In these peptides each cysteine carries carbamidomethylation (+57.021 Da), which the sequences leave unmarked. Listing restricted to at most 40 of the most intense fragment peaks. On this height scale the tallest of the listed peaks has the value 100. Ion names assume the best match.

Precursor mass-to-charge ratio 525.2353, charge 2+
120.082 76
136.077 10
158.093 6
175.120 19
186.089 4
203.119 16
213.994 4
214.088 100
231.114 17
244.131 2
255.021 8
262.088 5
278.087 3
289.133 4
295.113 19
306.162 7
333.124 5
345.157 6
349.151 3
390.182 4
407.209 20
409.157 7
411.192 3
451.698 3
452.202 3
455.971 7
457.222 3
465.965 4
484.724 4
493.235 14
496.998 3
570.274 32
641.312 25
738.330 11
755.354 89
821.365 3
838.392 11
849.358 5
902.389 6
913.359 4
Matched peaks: [(175.12, "y1 +R"), (306.16, "y2 +M"), (407.21, "y3 +T"), (570.27, "y4 +Y"), (641.31, "y5 +A"), (755.35, "y6 +N"), (902.39, "y7 +M(ox)"), (451.70, "y7++"), (295.11, "b2 +FM(ox)"), (409.16, "b3 +N"), (158.09, "y1-NH3"), (289.13, "y2-NH3"), (390.18, "y3-NH3"), (738.33, "y6-NH3"), (838.39, "y7-CH4SO"), (231.11, "b2-CH4SO"), (345.16, "b3-CH4SO"), (493.24, "prec-CH4SO++"), (186.09, "internal NA"), (262.09, "internal M(ox)N"), (333.12, "internal M(ox)NA"), (349.15, "internal NAY"), (120.08, "F immonium"), (136.08, "Y immonium"), (452.20, "y7++ iso1")]
Best match: FM(ox)NAYTMR
P(correct): 99%
Close rivals: none in contention
Chemical formula: C45H68N12O13S2 | Precursor mass error: +8.6 ppm | Cleavages seen: 7 of 7 | Species: Homo sapiens | Observed mass: 1048.456 Da

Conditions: Derived from Homo sapiens. Fragmented using HCD.